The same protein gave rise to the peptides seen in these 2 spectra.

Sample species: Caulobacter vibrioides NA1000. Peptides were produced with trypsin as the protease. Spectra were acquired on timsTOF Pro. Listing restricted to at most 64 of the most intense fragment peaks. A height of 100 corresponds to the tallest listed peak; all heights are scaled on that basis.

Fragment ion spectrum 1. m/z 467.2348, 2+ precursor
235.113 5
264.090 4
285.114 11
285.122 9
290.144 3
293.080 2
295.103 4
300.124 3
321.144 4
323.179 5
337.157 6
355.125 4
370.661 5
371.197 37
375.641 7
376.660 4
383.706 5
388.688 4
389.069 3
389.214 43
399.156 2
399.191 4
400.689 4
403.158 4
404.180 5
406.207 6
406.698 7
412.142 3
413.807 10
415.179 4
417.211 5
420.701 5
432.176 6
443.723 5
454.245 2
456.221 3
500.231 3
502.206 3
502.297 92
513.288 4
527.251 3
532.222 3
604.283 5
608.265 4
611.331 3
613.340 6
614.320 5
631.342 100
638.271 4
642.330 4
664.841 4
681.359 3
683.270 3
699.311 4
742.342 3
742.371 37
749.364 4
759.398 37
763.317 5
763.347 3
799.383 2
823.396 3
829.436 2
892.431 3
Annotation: 290.144 y2, 389.214 y3, 502.297 y4, 631.342 y5, 759.398 y6, 432.176 b4, 371.197 y3-H2O, 613.340 y5-H2O, 614.320 y5-NH3, 742.371 y6-NH3, 285.122 b3-H2O, 527.251 b5-H2O, 404.180 a4
Top hit: SSQELVDR
ID confidence: confident

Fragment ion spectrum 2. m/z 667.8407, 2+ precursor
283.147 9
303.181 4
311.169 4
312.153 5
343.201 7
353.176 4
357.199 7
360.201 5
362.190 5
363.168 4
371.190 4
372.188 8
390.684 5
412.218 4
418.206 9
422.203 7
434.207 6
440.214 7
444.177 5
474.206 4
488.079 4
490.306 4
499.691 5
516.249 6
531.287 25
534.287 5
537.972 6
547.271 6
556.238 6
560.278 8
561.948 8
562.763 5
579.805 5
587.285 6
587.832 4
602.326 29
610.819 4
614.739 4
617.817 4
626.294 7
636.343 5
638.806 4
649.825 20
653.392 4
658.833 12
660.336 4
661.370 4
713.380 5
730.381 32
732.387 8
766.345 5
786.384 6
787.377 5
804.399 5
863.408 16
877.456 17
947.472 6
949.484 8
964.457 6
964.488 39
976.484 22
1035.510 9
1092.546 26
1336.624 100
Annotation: 303.181 y2, 418.206 y3, 531.287 y4, 602.326 y5, 730.381 y6, 877.456 y7, 964.488 y8, 1035.510 y9, 1092.546 y10, 371.190 b4, 804.399 b8, 947.472 y8-NH3, 353.176 b4-H2O, 440.214 b5-H2O, 587.285 b6-H2O, 786.384 b8-H2O, 787.377 b8-NH3, 343.201 a4, 658.833 p-H2O 2+, 363.168 internal SFQ, 434.207 internal ASFQ
Top hit: ELGASFQALDQR
ID confidence: confident

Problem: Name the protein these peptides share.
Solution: Localization factor PodJL (podJ, B8GXA0).

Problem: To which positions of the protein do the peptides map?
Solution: ELGASFQALDQR (238-249), SSQELVDR (429-436).

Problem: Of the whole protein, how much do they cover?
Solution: Sequence coverage is 2% (20 of 974 residues).